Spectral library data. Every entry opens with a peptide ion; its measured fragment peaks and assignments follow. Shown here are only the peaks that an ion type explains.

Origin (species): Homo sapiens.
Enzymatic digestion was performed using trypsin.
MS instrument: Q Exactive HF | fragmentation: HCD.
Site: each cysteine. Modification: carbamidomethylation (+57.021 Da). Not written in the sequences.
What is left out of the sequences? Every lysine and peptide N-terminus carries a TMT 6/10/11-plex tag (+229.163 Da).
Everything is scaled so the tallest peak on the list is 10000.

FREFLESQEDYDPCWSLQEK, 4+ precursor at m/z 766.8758
120.081,1887(imm. F) 133.043,958(imm. C(cam)) 136.076,3572(imm. Y) 159.092,9927(imm. W) 213.087,1272(internal-DP) 230.096,2028(internal-PC-28)
230.170,6836(intact tag) 258.091,2126(internal-PC) 308.187,1132(y(3)-18(2+)) 376.276,8115(y(1)) 487.308,1063(y(2)-18) 505.318,6958(y(2))
526.292,1769(b(6)(2+)) 616.350,2605(y(3)-17) 633.377,5674(y(3)) 633.838,1775(b(8)(2+)) 698.359,1710(b(9)(2+)) 746.461,2280(y(4))
755.872,8149(b(10)(2+)) 792.423,863(b(4)-17) 833.493,2993(y(5)) 837.407,909(b(11)(2+)) 885.912,1292(b(12)-18(2+)) 894.917,10000(b(12)(2+))
1051.576,1034(b(6)) 1510.736,1163(b(10)) 1788.830,889(b(12))
P(correct): 99%

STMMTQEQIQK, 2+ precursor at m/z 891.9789
230.114,607(internal-TQ) 230.170,10000(intact tag) 289.207,1185(a(1)) 317.202,2468(b(1)) 376.276,4324(y(1)) 390.255,1216(a(2))
400.240,712(b(2)-18) 418.250,2917(b(2)) 487.308,944(y(2)-17) 504.334,3584(y(2)) 521.296,1268(a(3)) 531.280,609(b(3)-18)
549.291,4719(b(3)) 617.419,1755(y(3)) 652.336,866(a(4)) 680.331,3176(b(4)) 728.450,610(y(4)-17) 745.477,1307(y(4))
753.383,613(a(5)) 763.368,579(b(5)-18) 781.378,1901(b(5)) 874.519,1182(y(5)) 909.437,1677(b(6)) 1010.484,612(a(7))
1038.479,2520(b(7)) 1103.628,856(y(7)) 1166.538,2438(b(8)) 1279.622,690(b(9))
P(correct): 99%